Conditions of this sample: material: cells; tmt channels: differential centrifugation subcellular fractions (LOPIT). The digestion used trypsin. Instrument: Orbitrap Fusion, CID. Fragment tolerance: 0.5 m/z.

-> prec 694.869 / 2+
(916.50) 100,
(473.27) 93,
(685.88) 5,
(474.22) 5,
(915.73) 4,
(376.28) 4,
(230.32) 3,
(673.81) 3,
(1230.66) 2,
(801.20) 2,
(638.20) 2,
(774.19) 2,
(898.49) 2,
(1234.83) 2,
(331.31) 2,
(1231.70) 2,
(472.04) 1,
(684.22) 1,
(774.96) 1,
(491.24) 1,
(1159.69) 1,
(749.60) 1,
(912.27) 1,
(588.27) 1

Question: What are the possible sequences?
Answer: (+229.16)-TC(+57.02)FYDPK(+229.16)
Conf.: 99%
Lower-ranked matches: -

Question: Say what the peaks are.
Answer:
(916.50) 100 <b5+>,
(473.27) 93 <y2+>,
(685.88) 5 <parent-H2O++>,
(474.22) 5 <y2+ isotope>,
(915.73) 4 <?>,
(376.28) 4 <y1+>,
(230.32) 3 <?>,
(673.81) 3 <?>,
(1230.66) 2 <?>,
(801.20) 2 <b4+>,
(638.20) 2 <?>,
(774.19) 2 <?>,
(898.49) 2 <?>,
(1234.83) 2 <?>,
(331.31) 2 <?>,
(1231.70) 2 <?>,
(472.04) 1 <?>,
(684.22) 1 <?>,
(774.96) 1 <?>,
(491.24) 1 <?>,
(1159.69) 1 <?>,
(749.60) 1 <?>,
(912.27) 1 <?>,
(588.27) 1 <?>

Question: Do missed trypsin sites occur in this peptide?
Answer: Zero.

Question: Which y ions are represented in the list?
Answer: y1 and y2.